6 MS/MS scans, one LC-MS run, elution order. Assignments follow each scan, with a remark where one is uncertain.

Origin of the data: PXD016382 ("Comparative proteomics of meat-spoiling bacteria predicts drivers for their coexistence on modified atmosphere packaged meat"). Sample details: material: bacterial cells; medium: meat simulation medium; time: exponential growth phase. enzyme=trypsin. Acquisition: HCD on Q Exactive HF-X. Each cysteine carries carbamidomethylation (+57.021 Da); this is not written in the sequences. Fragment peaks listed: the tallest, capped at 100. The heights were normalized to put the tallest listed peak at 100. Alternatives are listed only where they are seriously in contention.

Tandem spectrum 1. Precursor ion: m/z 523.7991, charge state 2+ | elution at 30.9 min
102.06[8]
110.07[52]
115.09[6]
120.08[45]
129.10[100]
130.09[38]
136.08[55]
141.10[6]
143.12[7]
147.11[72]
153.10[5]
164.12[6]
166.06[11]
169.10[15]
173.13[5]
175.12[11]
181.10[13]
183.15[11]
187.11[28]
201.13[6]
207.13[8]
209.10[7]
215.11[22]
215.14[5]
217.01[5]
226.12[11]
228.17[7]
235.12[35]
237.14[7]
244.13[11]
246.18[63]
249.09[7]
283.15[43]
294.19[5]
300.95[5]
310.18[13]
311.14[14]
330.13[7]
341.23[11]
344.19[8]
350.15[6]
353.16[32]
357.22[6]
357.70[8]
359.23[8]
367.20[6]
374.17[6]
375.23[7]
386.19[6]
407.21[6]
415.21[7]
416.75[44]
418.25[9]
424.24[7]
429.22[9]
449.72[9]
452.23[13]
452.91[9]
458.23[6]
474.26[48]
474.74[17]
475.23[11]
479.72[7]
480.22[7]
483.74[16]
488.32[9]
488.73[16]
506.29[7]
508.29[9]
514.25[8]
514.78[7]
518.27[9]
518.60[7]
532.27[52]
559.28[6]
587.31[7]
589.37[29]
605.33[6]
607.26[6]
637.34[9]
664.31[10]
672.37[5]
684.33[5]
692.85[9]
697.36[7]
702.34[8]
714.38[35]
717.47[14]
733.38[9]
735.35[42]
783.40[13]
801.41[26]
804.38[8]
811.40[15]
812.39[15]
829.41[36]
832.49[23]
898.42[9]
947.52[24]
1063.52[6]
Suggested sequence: VDDKTLEVK
Certainty: 99%
Calculated monoisotopic mass: 1045.5655 Da | Share of listed intensity explained: 39% | Peptide ends: one end was not made by the enzyme
Peak labels: y1-18 (129.10), y1 (147.11), y2 (246.18), y8^2 (474.26), y7^2 (416.75), y1-17 (130.09), y5 (589.37), a2 (187.11), b7 (801.41), y8 (947.52), y7 (832.49), b2 (215.11), y6 (717.47), b7-18 (783.40), y4 (488.32), y6^2 (359.23), Imm-E (102.06), int. TLE (344.19), y3 (375.23), y2-18 (228.17), b3 (330.13), y3-18 (357.22), b4 (458.23), b5 (559.28), b6 (672.37)

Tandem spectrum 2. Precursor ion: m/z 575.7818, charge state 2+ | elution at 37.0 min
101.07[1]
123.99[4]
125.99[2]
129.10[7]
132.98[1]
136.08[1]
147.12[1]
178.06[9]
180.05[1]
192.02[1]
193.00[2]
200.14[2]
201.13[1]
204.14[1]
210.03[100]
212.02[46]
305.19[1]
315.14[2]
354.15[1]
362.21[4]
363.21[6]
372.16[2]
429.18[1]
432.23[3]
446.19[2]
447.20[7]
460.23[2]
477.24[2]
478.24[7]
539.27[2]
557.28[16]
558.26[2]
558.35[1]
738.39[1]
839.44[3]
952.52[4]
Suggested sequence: none found

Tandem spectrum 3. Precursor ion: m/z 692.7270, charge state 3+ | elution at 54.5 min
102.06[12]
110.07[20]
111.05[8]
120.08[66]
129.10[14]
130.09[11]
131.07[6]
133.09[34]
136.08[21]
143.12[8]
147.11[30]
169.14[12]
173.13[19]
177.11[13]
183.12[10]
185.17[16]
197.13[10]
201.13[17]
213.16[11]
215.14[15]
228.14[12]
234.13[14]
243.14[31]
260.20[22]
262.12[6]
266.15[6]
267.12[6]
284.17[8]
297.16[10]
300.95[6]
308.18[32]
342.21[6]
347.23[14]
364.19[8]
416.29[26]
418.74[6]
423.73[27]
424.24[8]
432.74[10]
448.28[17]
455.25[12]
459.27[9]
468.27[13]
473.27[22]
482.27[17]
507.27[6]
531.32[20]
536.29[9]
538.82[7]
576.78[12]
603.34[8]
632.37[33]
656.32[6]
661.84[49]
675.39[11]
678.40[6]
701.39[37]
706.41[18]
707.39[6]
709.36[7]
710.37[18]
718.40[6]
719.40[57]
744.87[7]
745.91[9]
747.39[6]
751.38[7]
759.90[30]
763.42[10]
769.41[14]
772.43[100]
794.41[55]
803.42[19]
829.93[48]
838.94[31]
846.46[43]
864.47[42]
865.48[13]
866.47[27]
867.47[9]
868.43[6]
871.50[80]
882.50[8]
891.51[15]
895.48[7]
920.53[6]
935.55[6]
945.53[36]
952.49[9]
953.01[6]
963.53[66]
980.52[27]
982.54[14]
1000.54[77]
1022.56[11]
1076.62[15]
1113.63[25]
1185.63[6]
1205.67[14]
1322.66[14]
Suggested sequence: VLGHEGIGTVIEVAD[Dehydrated]GVTSLK
Certainty: 75%
Peak labels: y8 (772.43), y9 (871.50), y10 (1000.54), b10 (963.53), b9-18 (846.46), b9 (864.47), y7 (701.39), b10-18 (945.53), int. LGH (308.18), int. IE (243.14), y1 (147.11), b9-18^2 (423.73), y11 (1113.63), b10-18^2 (473.27), y2 (260.20), Imm-H (110.07), int. TV-28 (173.13), int. TV (201.13), y4 (448.28), b10^2 (482.27), a2 (185.17), b11 (1076.62), int. IE-28 (215.14), y1-18 (129.10), y3 (347.23), b12 (1205.67), y10-18 (982.54), Imm-E (102.06), int. GIG (228.14), b2 (213.16), y1-17 (130.09), b8 (763.42), b9^2 (432.74), int. TV-18 (183.12), b6^2 (297.16), b5 (536.29), b12^2 (603.34), y18-17^2 (895.48), b11^2 (538.82), a10 (935.55), int. VIE (342.21)

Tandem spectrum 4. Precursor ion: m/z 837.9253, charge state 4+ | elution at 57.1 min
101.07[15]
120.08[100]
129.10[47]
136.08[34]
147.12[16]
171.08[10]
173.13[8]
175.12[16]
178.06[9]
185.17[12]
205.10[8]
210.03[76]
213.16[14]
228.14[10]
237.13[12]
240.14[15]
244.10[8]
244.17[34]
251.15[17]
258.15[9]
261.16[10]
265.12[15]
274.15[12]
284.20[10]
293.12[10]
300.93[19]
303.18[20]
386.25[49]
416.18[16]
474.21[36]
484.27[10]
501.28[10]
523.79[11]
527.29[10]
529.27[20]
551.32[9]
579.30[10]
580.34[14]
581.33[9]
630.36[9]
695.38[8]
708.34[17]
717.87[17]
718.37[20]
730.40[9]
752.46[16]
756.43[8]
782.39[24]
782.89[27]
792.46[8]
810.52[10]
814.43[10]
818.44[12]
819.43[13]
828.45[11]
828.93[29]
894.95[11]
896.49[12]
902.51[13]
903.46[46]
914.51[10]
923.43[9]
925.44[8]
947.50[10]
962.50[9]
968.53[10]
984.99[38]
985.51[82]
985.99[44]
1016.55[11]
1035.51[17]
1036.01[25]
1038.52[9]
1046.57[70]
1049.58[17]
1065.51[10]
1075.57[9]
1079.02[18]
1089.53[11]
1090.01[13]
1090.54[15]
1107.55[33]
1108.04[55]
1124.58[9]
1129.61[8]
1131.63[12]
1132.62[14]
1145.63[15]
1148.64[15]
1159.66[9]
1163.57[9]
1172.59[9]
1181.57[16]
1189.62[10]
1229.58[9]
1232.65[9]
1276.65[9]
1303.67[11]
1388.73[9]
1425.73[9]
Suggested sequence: LKGLQTDASAFGSTYELECDLPLKEFEQR picked at isotope +3
Certainty: 99%
Calculated monoisotopic mass: 3344.6235 Da | Share of listed intensity explained: 39%
Peak labels: Imm-F (120.08), y8 (1046.57), y18^2 iso1 (1108.04), y14^2 (903.46), y15^2 (984.99), Imm-Y (136.08), y18^2 (1107.55), y12^2 iso1 (782.89), y16^2 iso1 (1036.01), y12^2 (782.39), y2 (303.18), y11^2 iso1 (718.37), y17^2 (1079.02), y5 (708.34), y16^2 (1035.51), y11^2 (717.87), int. QTDA (416.18), y1 (175.12), Imm-Q (101.07), b11 (1132.62), b9-18 (896.49), y8^2 (523.79), b10-18^2 (484.27), b12 (1189.62), y4 (579.30), b9 (914.51), y9 (1159.66), b7 (756.43)

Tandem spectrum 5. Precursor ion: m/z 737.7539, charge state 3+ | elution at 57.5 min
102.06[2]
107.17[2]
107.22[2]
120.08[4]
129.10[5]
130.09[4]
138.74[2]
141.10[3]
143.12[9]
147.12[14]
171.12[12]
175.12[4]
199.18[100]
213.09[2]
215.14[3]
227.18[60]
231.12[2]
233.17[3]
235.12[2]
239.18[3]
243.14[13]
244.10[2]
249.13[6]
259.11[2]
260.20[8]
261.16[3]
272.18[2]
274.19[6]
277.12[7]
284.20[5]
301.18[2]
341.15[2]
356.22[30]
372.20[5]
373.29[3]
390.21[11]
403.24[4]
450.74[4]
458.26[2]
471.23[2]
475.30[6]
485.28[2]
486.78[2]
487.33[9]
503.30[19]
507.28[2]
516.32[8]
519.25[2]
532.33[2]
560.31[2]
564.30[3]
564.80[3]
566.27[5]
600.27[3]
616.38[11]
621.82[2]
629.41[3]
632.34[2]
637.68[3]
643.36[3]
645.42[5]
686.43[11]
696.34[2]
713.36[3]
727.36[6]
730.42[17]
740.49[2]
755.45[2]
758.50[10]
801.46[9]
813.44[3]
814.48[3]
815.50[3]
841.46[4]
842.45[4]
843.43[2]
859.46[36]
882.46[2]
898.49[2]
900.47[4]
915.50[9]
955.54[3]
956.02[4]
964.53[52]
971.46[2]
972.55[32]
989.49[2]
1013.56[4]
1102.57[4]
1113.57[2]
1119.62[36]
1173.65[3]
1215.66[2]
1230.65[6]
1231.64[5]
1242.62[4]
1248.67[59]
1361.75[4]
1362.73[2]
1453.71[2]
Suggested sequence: GLLPGYRPELSLNN[Deamidated]GIIEVR
Certainty: 98%
Calculated monoisotopic mass: 2210.2059 Da | Share of listed intensity explained: 18%
Peak labels: y17^2 (964.53), b2 (171.12), y6 (686.43), y8 (915.50), a2 (143.12), y7 (801.46), y4 (516.32), y2 (274.19), b3 (284.20), y17-17^2 (956.02), y3 (403.24), y1 (175.12), y17^3 (643.36), y5 (629.41), Imm-E (102.06), y8-17 (898.49)

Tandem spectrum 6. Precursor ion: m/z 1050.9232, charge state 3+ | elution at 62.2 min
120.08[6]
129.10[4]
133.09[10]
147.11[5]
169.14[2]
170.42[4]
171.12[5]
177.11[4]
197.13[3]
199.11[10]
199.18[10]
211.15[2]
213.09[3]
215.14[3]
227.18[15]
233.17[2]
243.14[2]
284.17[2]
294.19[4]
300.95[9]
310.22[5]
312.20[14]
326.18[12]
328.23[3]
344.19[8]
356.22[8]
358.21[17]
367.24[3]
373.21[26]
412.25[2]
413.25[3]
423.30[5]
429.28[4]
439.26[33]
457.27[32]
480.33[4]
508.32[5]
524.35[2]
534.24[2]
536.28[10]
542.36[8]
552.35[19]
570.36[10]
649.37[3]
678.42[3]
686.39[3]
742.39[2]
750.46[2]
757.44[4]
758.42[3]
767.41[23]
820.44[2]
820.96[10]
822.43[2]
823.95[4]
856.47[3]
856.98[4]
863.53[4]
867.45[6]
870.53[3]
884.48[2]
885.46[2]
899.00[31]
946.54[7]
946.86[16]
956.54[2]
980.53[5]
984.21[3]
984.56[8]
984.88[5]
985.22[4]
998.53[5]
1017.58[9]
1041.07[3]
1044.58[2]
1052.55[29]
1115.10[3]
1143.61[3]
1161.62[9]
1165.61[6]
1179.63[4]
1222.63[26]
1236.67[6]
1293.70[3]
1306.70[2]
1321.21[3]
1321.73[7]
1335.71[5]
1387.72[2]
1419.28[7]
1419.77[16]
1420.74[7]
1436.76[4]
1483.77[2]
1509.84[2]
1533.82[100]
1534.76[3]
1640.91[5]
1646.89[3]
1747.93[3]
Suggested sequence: TPLPVGLLETTDSLAPSETKDILAGASLPNK picked at isotope +2
Certainty: 90%
Calculated monoisotopic mass: 3147.6915 Da | Share of listed intensity explained: 19%
Peak labels: y3 (358.21), b14-18 (1419.77), b3 (312.20), y16^2 (820.96), b2 (199.11), y29^3 iso1 (984.56), y28^2 (1419.28), y16 (1640.91), b5 (508.32), a2 (171.12), y1 (147.11), y8 (757.44), y1-18 (129.10), y17^2 iso1 (856.98), b3-18 (294.19), a5 (480.33), y23^2 (1179.63), y29^3 (984.21), y26^2 (1321.21), y7 (686.39), b7 (678.42), y17^2 (856.47), y22^2 (1115.10), b13-18 (1306.70), prec-17^3 (1044.58), y19^2 (956.54)